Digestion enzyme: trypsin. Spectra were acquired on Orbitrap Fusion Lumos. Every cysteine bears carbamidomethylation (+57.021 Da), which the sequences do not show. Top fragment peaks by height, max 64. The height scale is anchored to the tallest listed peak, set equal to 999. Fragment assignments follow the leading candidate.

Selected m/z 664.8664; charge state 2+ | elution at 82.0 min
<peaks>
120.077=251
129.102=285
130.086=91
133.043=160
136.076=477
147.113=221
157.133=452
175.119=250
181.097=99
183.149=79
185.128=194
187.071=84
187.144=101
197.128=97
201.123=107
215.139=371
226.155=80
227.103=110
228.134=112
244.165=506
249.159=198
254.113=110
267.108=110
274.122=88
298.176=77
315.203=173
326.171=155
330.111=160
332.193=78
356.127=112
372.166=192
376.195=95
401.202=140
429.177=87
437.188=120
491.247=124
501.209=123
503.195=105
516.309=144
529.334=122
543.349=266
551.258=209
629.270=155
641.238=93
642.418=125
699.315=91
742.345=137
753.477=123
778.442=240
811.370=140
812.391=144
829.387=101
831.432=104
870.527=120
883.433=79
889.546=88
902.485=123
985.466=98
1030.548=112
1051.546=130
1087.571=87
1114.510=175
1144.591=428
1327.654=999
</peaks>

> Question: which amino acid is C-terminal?
That is lysine (K).

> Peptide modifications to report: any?
No, none to report.

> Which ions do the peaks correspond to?
147.113 (y1 +K); 244.165 (y2 +P); 315.203 (y3 +A); 529.334 (y5 +TI); 642.418 (y6 +L); 870.527 (y8 +DL); 1030.548 (y9 +C); 1087.571 (y10 +G); 1144.591 (y11 +G); 185.128 (b2 +AL); 129.102 (y1-H2O); 130.086 (y1-NH3); 226.155 (y2-H2O); 298.176 (y3-NH3); 883.433 (b9-H2O); 157.133 (a2); 228.134 (int(LGG)); 133.043 (imm(C(cam)))

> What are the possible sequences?
ALGGCDLLTIAPK, 0.99